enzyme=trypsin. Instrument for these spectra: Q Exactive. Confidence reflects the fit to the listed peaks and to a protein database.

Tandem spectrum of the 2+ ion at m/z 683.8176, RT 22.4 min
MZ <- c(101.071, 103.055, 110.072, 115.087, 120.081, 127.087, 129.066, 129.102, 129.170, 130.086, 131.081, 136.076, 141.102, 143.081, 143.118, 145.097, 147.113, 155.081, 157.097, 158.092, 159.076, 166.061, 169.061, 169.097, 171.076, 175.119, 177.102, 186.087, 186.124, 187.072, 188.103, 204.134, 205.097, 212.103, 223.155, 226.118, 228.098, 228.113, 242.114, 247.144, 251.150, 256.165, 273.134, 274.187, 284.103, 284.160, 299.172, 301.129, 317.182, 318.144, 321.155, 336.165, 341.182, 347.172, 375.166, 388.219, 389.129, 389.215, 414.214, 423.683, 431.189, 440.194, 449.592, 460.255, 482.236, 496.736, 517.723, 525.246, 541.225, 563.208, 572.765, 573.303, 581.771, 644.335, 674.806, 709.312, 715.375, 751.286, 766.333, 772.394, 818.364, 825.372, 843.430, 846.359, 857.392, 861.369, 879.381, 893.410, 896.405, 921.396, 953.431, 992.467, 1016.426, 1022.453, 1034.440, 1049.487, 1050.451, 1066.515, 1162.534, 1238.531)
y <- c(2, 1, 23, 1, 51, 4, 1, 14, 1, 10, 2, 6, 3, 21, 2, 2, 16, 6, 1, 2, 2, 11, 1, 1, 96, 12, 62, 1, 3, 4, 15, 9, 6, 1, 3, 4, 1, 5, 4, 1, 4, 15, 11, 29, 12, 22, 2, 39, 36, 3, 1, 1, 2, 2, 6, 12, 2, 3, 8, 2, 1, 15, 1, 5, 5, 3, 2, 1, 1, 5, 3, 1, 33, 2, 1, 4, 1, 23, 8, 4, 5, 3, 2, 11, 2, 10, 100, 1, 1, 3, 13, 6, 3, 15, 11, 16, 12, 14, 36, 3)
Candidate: YHLGAYTGDDVR - 0.25; or KMDIMM[Oxidation]AEPER - 0.15; or KMDIM[Oxidation]MAEPER - 0.15
Fragment annotation for the first candidate: 110.07 [imm. H], 136.08 [imm. Y], 158.09 [y1-NH3], 175.12 [y1], 273.13 [a2], 274.19 [y2], 301.13 [b2], 389.13 [internal TGDD], 389.22 [y3], 414.21 [b3], 440.19 [y8-NH3++], 525.25 [y10-NH3++], 825.37 [y7], 879.38 [y8-NH3], 896.41 [y8], 953.43 [y9], 1049.49 [y10-NH3], 1066.52 [y10]